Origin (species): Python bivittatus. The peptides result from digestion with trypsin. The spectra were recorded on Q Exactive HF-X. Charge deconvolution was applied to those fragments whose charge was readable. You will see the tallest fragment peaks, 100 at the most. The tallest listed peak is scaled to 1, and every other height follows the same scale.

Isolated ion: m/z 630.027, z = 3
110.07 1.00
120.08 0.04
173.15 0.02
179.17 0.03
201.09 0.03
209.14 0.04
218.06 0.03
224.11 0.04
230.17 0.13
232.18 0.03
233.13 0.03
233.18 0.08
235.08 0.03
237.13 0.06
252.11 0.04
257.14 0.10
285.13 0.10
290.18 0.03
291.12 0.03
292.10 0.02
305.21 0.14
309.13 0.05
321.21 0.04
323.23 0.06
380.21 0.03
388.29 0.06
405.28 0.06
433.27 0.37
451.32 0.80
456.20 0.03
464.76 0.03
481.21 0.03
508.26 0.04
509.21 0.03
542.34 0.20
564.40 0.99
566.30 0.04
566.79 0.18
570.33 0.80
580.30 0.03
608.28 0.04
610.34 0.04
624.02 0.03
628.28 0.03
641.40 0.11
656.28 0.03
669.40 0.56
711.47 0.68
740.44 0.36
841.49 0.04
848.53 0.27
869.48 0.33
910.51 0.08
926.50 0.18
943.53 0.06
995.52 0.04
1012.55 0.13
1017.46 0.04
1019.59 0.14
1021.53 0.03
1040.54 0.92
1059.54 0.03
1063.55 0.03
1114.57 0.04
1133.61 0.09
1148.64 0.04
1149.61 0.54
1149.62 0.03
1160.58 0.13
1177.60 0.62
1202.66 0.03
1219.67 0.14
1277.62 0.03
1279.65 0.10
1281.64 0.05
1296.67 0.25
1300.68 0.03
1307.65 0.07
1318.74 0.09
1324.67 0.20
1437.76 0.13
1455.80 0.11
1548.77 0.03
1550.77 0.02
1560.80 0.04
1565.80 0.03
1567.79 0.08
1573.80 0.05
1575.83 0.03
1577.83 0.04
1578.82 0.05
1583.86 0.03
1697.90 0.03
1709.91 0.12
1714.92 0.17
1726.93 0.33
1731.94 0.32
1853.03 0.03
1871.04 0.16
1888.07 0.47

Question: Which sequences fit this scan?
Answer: [TMTpro]-QHVAEGNHFIK[TMTpro]
Probability: 99%

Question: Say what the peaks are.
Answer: 110.07 -> imm H, 120.08 -> imm F, 201.09 -> internal AE, 209.14 -> internal HV-CO, 224.11 -> internal NH-CO, 237.13 -> internal HV, 252.11 -> internal NH, 257.14 -> internal HF-CO, 285.13 -> internal HF, 305.21 -> cleaved tag, 309.13 -> internal GNH, 405.28 -> a_1, 433.27 -> b_1, 451.32 -> y_1, 456.20 -> internal GNHF, 542.34 -> a_2, 564.40 -> y_2, 570.33 -> b_2, 580.30 -> b_8-H2O^2, 610.34 -> y_8^2, 624.02 -> precursor-H2O^3, 641.40 -> a_3, 669.40 -> b_3, 711.47 -> y_3, 740.44 -> b_4, 841.49 -> a_5, 848.53 -> y_4, 869.48 -> b_5, 926.50 -> b_6, 1012.55 -> a_7, 1019.59 -> y_6, 1040.54 -> b_7, 1148.64 -> y_7, 1149.61 -> a_8, 1160.58 -> b_8-NH3, 1177.60 -> b_8, 1202.66 -> y_8-NH3, 1219.67 -> y_8, 1296.67 -> a_9, 1307.65 -> b_9-NH3, 1318.74 -> y_9, 1324.67 -> b_9, 1437.76 -> b_10, 1455.80 -> y_10, 1888.07 -> precursor

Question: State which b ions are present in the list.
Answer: b1, b2, b3, b4, b5, b6, b7, b8, b9 and b10.

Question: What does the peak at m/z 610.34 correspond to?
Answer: You are looking at y_8^2 at m/z 610.34, which corresponds to the last 8 residues (AEGNHFIK), charge 2+.

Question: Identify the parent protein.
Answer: Thioredoxin domain-containing protein 5 (TXNDC5, A0A9F2NA18), residues 185 to 195.